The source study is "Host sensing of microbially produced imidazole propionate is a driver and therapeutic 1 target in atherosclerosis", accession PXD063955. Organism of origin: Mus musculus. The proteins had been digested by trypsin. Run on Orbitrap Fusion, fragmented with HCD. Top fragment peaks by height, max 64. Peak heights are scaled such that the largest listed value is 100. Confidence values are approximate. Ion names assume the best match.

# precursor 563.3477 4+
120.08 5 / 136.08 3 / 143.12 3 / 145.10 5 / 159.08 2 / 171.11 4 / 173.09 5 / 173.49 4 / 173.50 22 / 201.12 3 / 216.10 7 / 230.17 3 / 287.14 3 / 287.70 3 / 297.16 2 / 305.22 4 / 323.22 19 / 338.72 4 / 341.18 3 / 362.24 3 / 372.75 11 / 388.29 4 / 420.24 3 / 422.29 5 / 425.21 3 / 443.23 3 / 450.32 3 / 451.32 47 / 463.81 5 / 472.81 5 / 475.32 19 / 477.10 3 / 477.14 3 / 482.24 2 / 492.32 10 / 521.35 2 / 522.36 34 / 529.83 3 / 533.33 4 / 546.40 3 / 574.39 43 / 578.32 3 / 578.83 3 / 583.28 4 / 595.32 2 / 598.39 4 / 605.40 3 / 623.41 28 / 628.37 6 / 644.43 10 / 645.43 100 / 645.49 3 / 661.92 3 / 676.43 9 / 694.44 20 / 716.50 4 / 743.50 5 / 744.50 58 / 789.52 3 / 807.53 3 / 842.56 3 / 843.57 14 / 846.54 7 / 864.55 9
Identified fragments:
451.32,y1 +K(+304.21)
522.36,y2 +A
623.41,y3 +T
694.44,y4 +A
807.53,y5 +L
864.55,y6 +G
362.24,b1 +(+304.21)-G
475.32,b2 +L
574.39,b3 +V
645.43,b4 +A
744.50,b5 +V
843.57,b6 +V
605.40,y3-H2O
676.43,y4-H2O
338.72,y4-H2O++
789.52,y5-H2O
846.54,y6-H2O
546.40,a3
716.50,a5
143.12,internal VA-CO
145.10,internal AT-CO
159.08,internal TG
171.11,internal VA
173.09,internal AT
201.12,internal VT
216.10,internal TGG
287.14,internal TGGA
305.22,intact tag
Proposed sequence: (+304.21)-GLVAVVTGGASGLGLATAK(+304.21) (confident, 99%)
Mods: a TMTpro tag on the N-terminus and a TMTpro tag on K19
Molecular formula: C88[13C]14H178N22[15N]4O29
Monoisotopic mass: 2249.3604 Da
Intensity explained: 71%
Bonds covered: 12 of 18
Measured neutral mass: 2249.362 Da